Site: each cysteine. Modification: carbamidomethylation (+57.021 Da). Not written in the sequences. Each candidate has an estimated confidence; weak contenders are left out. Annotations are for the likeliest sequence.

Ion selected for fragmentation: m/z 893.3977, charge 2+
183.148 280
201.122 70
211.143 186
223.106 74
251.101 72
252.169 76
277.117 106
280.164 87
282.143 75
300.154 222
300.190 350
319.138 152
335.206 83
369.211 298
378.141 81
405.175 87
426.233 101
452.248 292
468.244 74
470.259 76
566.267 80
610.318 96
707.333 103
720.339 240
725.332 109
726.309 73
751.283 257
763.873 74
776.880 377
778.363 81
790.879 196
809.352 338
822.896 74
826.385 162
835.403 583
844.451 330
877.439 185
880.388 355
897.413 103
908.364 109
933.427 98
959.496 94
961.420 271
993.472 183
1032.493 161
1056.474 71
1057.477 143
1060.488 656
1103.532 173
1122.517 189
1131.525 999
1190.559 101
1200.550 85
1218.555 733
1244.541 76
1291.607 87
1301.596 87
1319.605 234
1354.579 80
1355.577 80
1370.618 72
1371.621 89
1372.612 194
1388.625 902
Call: no peptide assigned
Observed mass: 1784.781 Da

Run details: The study's record names Saccharomyces cerevisiae and Homo sapiens. Sample details: extract: phosphopeptides (Fe(III)-IMAC enrichment). The instrument was Orbitrap Fusion Lumos.